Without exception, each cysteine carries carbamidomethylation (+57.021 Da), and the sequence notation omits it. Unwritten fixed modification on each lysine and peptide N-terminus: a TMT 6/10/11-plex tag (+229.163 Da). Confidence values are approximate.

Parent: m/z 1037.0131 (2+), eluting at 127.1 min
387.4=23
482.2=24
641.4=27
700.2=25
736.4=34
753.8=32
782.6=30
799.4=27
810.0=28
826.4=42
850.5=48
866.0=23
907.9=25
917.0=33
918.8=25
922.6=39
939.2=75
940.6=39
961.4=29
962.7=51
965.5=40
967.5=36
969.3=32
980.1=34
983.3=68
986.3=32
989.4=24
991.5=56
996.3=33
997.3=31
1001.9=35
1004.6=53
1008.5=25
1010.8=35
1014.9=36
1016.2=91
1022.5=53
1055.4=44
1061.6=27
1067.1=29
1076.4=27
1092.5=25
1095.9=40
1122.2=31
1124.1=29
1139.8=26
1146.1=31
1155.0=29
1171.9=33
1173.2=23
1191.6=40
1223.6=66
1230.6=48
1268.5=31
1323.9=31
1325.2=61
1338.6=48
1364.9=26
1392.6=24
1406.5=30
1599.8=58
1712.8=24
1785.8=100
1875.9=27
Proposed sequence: MLSSSDAITQEFMDLR (high, 90%)
Molecular formula: C85[13C]4H146N21[15N]O30S2
Mass error: -0.2 ppm
Share of listed intensity explained: 15%
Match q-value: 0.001
Protein: Microtubule-actin cross-linking factor 1, isoforms 1/2/3/4/5 (MACF1, Q9UPN3)
Protein positions: 1374-1389
Species: Homo sapiens
Observed mass: 2072.012 Da
Order not fixed by the main ion series: A7-E11, F12-D14, L15-R16
Annotated peaks:
  1223.6 y10
  1338.6 y11
  1599.8 y14
  1712.8 y15
  850.5 b6
  1392.6 b11
  1785.8 b14

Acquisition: The biological material was derived from Homo sapiens. Conditions of this sample: fraction: 5. The digesting enzyme was trypsin. Fragment spectra were generated by CID and measured on Orbitrap Fusion Lumos. Fragments were measured at unit resolution, so match them within 0.5 m/z.